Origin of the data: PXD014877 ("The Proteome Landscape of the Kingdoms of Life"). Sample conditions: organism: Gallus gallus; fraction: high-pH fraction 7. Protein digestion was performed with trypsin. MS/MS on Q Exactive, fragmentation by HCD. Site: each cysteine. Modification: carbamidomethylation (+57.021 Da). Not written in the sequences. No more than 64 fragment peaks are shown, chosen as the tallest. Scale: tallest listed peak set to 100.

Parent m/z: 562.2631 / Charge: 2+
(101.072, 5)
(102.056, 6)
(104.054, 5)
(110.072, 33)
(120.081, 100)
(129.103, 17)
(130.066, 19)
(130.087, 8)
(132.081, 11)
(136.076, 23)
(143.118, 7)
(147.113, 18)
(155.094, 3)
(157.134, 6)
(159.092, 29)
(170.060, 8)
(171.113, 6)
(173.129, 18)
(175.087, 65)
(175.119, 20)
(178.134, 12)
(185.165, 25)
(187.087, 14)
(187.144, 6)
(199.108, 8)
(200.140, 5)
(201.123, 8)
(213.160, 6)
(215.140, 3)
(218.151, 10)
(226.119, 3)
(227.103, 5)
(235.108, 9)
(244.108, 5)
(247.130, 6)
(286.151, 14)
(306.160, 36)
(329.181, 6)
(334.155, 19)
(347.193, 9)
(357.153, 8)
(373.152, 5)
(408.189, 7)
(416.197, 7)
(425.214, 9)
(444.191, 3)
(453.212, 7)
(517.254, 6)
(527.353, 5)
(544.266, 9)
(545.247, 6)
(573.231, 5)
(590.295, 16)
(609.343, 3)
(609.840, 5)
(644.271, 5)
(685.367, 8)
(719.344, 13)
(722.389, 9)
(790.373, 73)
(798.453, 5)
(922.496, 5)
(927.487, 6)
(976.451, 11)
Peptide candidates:
* FWAEGWEAK (99%)
Modifications: none | Elemental formula: C55H70N12O14 | Calculated monoisotopic mass: 1122.5134 Da | Precursor mass error: -1.6 ppm | Explained intensity: 47% | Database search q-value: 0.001
Matched peaks: 102.06 E immonium, 120.08 F immonium, 129.10 y1-H2O, 130.09 y1-NH3, 147.11 y1, 159.09 W immonium, 200.14 y2-H2O, 201.12 y2-NH3, 218.15 y2, 244.11 GW internal, 306.16 a2, 329.18 y3-H2O, 334.16 b2, 347.19 y3, 373.15 EGW internal, 444.19 WAEG internal, 590.30 y5, 719.34 y6, 790.37 y7, 976.45 y8